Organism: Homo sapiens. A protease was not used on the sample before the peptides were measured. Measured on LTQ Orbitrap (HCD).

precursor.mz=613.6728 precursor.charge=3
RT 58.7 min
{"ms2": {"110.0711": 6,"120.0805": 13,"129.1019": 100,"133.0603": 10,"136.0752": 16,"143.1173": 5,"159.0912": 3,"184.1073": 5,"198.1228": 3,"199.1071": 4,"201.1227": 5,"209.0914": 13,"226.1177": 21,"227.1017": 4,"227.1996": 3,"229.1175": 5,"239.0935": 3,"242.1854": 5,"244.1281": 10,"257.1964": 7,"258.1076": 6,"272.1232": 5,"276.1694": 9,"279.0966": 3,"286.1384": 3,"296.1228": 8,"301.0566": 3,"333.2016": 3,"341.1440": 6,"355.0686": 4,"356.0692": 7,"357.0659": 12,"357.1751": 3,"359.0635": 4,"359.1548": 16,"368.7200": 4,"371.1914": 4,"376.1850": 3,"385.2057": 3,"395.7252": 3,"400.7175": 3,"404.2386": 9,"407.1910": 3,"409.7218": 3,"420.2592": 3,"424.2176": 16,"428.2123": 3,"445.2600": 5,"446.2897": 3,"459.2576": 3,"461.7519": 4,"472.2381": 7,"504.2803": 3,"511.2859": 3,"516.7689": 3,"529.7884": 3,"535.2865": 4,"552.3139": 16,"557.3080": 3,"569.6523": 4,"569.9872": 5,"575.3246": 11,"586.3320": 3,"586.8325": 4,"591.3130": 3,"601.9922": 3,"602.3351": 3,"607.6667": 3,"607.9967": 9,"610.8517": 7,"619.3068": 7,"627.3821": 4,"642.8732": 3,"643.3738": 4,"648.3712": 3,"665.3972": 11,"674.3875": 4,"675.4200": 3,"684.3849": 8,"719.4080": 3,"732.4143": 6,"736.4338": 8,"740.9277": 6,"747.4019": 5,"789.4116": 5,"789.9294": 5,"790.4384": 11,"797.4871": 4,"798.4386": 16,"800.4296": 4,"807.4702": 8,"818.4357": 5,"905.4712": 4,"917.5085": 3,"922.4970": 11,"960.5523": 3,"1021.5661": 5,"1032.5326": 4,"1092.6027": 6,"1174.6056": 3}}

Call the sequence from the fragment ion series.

At charge 3+, a precursor m/z of 613.6728 gives a neutral mass of 1837.997 Da.

y series, read from the C-terminus, starting from water plus a proton (19.018):
y1 133.0603: +114.0425 = N
y2 296.1228: +163.0625 = Y
y3 424.2176: +128.0948 = K
y4 552.3139: +128.0963 = K
y5 665.3972: +113.0833 = L/I
y6 736.4338: +71.0366 = A
y7 807.4702: +71.0364 = A
y8 922.4970: +115.0268 = D
y9 1021.5661: +99.0691 = V
y10 1092.6027: +71.0366 = A
Remaining mass between the last y ion and MH+: 746.40 = a stretch that the mass alone does not identify

b series | from N-terminus | start H+ (1.007):
b2 244.1281: +243.1208 = a gap that may be D + K, or R + S (this step gives no order)
b3 359.1548: +115.0267 = D
b4 472.2381: +113.0833 = L/I
b5 619.3068: +147.0687 = F
b6 747.4019: +128.0951 = K
b7 818.4357: +71.0338 = A
b8 917.5085: +99.0728 = V
b9 1032.5326: +115.0241 = D
b11 1174.6056: +142.0730 = possibly A + A

The steps fix (243.1208 Da)DLFKAVDAALKKYN, where a mass stands for residues that they leave open. L is written for L/I.

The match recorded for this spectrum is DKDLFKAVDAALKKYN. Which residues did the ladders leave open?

Gap 243.1208 -> DK (243.122)
Total: 1837.994 Da calculated, 1837.997 Da from the precursor.

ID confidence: 98%
Fragment assignments: 133.06 -> y1 +N; 296.12 -> y2 +Y; 424.22 -> y3 +K; 552.31 -> y4 +K; 665.40 -> y5 +L; 333.20 -> y5++; 736.43 -> y6 +A; 368.72 -> y6++; 807.47 -> y7 +A; 404.24 -> y7++; 922.50 -> y8 +D; 461.75 -> y8++; 1021.57 -> y9 +V; 511.29 -> y9++; 1092.60 -> y10 +A; 610.85 -> y11++ +K; 684.38 -> y12++ +F; 740.93 -> y13++ +L; 798.44 -> y14++ +D; 575.32 -> y15+++ +K; 244.13 -> b2 +DK; 359.15 -> b3 +D; 472.24 -> b4 +L; 619.31 -> b5 +F; 747.40 -> b6 +K; 818.44 -> b7 +A; 409.72 -> b7++; 917.51 -> b8 +V; 459.26 -> b8++; 1032.53 -> b9 +D; 516.77 -> b9++; 1174.61 -> b11 +AA; 279.10 -> y2-NH3; 407.19 -> y3-NH3; 535.29 -> y4-NH3; 648.37 -> y5-NH3; 719.41 -> y6-NH3; 790.44 -> y7-NH3; 395.73 -> y7-NH3++; 905.47 -> y8-NH3; 602.34 -> y11-NH3++; 732.41 -> y13-NH3++; 789.93 -> y14-NH3++; 226.12 -> b2-H2O; 227.10 -> b2-NH3; 341.14 -> b3-H2O; 800.43 -> b7-H2O; 400.72 -> b7-H2O++; 591.31 -> a5; 607.67 -> precursor-H2O+++; 608.00 -> precursor-NH3+++; 201.12 -> DL-CO internal; 229.12 -> DL internal; 242.19 -> LK internal; 257.20 -> KK internal; 258.11 -> DAA internal; 276.17 -> FK internal; 286.14 -> AVD internal; 357.18 -> AVDA internal; 371.19 -> DAAL internal; 376.19 -> DLF internal; 420.26 -> KKY internal; 504.28 -> KDLF internal; 120.08 -> Imm-F; 136.08 -> Imm-Y